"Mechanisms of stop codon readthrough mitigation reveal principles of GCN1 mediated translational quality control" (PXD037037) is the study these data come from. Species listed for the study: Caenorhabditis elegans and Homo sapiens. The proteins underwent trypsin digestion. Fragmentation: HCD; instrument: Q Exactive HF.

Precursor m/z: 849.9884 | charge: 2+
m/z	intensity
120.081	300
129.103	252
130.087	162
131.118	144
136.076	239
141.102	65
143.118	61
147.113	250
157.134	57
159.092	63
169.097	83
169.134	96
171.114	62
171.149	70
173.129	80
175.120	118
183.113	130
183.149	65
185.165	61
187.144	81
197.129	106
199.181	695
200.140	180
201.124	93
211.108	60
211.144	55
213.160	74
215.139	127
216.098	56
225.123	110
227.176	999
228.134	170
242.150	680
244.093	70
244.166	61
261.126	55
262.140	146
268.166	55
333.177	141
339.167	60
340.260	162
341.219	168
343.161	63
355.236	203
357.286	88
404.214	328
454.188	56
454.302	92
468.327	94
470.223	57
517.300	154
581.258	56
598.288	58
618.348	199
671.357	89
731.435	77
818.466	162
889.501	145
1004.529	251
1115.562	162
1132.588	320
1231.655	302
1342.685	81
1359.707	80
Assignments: 129.10 (y1-H2O+), 130.09 (y1-NH3+), 147.11 (y1+), 173.13 (internal SL-CO), 183.11 (internal SL-H2O), 187.14 (internal LT-CO), 197.13 (internal LT-H2O), 199.18 (a2+), 200.14 (internal QV-CO), 201.12 (internal SL), 215.14 (internal LT), 216.10 (internal QD-CO), 227.18 (b2+), 228.13 (internal QV), 242.15 (internal LQ), 244.09 (internal QD), 262.14 (y2+), 333.18 (y3+), 340.26 (b3+), 341.22 (internal LQV), 343.16 (internal VQD), 355.24 (internal LLQ), 404.21 (y4+), 454.30 (internal LLQV), 517.30 (y5+), 618.35 (y6+), 671.36 (y13-H2O++), 731.44 (y7+), 818.47 (y8+), 889.50 (y9+), 1004.53 (y10+), 1115.56 (y11-NH3+), 1132.59 (y11+), 1231.66 (y12+), 1342.69 (y13-NH3+), 1359.71 (y13+)
Rank 1: LLLQVQDASLTIAADK
Certainty: 99%
Alternatives: none
Modified residues: none | Chemical formula: C75H131N19O25 | Calculated monoisotopic mass: 1697.9564 Da | Share of listed intensity explained: 75% | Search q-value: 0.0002